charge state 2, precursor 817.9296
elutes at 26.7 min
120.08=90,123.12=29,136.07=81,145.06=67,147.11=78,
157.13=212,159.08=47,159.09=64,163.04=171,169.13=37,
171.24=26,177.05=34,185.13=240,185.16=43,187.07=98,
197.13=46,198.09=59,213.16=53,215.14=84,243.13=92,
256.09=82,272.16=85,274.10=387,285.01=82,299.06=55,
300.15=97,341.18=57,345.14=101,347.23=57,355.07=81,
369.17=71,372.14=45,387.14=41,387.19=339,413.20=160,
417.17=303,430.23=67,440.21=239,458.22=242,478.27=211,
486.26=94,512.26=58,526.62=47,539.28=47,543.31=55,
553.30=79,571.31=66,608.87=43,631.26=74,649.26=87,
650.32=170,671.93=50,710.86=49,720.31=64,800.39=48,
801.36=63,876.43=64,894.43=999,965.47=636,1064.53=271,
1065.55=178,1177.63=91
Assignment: LASGELVAPFGDMTVK (0.99)
Chemical formula: C73H119N17O23S; Theoretical neutral mass: 1633.8385 Da; Bond coverage: 10 of 15; Precursor neutral mass: 1633.845 Da
Marked peaks: 147.11 y1, 347.23 y3, 478.27 y4, 650.32 y6, 894.43 y8, 965.47 y9, 1064.53 y10, 1177.63 y11, 185.13 b2, 272.16 b3, 458.22 b5, 571.31 b6, 876.43 y8-H2O, 440.21 b5-H2O, 553.30 b6-H2O, 157.13 a2, 430.23 a5, 543.31 a6, 145.06 int SG, 159.08 int AS, 185.16 int LV-CO, 187.07 int GE, 213.16 int LV, 215.14 int EL-CO, 243.13 int EL, 256.09 int SGE-H2O, 274.10 int SGE, 300.15 int GEL, 345.14 int ASGE, 387.19 int SGEL, 417.17 int PFGD, 649.26 int PFGDMT, 120.08 imm(F)

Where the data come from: Protein cleavage by trypsin. Which fragmentation method? HCD.